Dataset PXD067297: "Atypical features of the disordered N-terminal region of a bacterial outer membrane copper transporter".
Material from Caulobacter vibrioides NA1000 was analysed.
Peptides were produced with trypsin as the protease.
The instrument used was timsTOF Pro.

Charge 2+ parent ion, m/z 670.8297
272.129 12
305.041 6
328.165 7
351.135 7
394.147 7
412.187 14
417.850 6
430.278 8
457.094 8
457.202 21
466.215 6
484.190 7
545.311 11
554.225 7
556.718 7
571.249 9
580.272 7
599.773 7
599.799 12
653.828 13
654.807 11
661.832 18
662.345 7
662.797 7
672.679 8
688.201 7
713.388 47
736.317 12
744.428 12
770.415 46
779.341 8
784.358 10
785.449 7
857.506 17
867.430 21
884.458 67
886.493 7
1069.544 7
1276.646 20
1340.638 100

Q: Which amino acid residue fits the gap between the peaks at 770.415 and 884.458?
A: gap=114.043; residue=asparagine (N); residue mass=114.043

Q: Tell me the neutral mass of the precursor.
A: Take the m/z, subtract 1.00728, multiply what remains by 2, and you get 1339.645 Da.

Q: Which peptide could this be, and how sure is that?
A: AAENANGPADAIAR
ID confidence: 99%

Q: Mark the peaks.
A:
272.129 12 b3
305.041 6 unassigned
328.165 7 unassigned
351.135 7 unassigned
394.147 7 unassigned
412.187 14 unassigned
417.850 6 unassigned
430.278 8 y4
457.094 8 unassigned
457.202 21 b5
466.215 6 unassigned
484.190 7 unassigned
545.311 11 y5
554.225 7 b6-NH3
556.718 7 unassigned
571.249 9 b6
580.272 7 unassigned
599.773 7 unassigned
599.799 12 y12++
653.828 13 unassigned
654.807 11 unassigned
661.832 18 parent-H2O++
662.345 7 unassigned
662.797 7 unassigned
672.679 8 unassigned
688.201 7 unassigned
713.388 47 y7
736.317 12 unassigned
744.428 12 unassigned
770.415 46 y8
779.341 8 b9-NH3
784.358 10 unassigned
785.449 7 unassigned
857.506 17 unassigned
867.430 21 y9-NH3
884.458 67 y9
886.493 7 unassigned
1069.544 7 y11
1276.646 20 unassigned
1340.638 100 unassigned

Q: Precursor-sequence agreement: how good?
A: Taking 670.8313 as the calculated m/z, the error equals -2.4 ppm.